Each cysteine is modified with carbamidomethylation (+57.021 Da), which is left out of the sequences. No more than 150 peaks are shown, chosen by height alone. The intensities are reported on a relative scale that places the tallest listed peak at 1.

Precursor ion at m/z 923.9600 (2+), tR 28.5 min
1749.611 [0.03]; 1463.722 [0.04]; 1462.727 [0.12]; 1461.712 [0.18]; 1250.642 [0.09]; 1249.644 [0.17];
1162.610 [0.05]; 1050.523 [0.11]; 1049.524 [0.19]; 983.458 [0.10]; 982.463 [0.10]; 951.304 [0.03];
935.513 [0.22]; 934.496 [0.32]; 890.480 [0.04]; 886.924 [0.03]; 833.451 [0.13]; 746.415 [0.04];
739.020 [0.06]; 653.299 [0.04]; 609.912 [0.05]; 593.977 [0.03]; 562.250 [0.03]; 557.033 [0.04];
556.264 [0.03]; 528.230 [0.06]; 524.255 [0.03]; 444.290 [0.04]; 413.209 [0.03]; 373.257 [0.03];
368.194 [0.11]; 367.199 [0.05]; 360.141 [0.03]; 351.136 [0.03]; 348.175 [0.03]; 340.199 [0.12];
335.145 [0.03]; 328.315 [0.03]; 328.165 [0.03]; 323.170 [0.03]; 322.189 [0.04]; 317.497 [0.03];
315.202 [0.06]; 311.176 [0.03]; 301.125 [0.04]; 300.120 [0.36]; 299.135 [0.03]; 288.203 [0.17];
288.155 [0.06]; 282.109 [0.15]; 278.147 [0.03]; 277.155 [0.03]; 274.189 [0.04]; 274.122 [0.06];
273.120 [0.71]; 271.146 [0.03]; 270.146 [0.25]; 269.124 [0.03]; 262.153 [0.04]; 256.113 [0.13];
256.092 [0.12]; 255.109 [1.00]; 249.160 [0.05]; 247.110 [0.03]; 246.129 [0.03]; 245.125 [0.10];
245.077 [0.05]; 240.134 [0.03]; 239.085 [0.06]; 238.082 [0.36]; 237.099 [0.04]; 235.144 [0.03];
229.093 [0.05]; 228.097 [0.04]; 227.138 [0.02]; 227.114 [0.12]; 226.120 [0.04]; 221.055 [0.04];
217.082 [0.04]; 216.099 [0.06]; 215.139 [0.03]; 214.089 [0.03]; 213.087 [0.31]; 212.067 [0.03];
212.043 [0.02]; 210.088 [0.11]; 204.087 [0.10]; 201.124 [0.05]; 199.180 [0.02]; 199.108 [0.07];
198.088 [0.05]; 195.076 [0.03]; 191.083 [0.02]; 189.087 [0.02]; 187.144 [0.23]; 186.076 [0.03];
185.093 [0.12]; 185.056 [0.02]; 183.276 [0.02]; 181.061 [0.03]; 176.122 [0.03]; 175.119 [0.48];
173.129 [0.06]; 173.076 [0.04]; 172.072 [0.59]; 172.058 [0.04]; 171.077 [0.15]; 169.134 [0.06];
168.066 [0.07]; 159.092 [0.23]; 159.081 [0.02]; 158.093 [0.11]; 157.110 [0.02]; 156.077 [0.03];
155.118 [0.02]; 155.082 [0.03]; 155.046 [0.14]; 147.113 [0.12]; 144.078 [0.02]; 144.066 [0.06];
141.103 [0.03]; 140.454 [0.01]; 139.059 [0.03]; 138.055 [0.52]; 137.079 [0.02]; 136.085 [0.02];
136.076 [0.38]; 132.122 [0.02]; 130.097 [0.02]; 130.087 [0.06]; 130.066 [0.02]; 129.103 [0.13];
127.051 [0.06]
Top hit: GNTIPDSIDTSSNTAVVR [secure]
PTMs: none; Chemical formula: C75H127N23O31; Theoretical neutral mass: 1845.9068 Da; Mass error: -0.8 ppm
Interpreted peaks: 144.078 -> a2, 155.046 -> b2-NH3, 157.110 -> y1-H2O, 158.093 -> y1-NH3, 171.077 -> internal TS-H2O, 172.072 -> b2, 173.076 -> b2 isotope, 173.129 -> internal SI-CO, 175.119 -> y1, 176.122 -> y1 isotope, 185.093 -> internal PD-CO, 187.144 -> internal TI-CO, 189.087 -> internal TS, 198.088 -> internal NT-H2O, 201.124 -> internal SI, 213.087 -> internal PD, 214.089 -> internal PD isotope, 215.139 -> internal TI, 216.099 -> internal NT, 217.082 -> internal DT, 245.125 -> a3, 246.129 -> a3 isotope, 255.109 -> b3-H2O, 256.092 -> b3-NH3, 256.113 -> b3-H2O isotope, 273.120 -> b3, 274.122 -> b3 isotope, 274.189 -> y2, 282.109 -> internal PDS-H2O, 300.120 -> internal PDS, 301.125 -> internal PDS isotope, 368.194 -> b4-H2O, 373.257 -> y3, 444.290 -> y4, 528.230 -> internal PDSID, 746.415 -> y7, 833.451 -> y8, 934.496 -> y9, 1049.524 -> y10, 1050.523 -> y10 isotope, 1162.610 -> y11, 1249.644 -> y12, 1250.642 -> y12 isotope, 1461.712 -> y14, 1462.727 -> y14 isotope, 1463.722 -> y14 2nd isotope

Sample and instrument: Derived from Homo sapiens. Sample conditions: material: urinary exosomes. Ion dissociation was performed by HCD.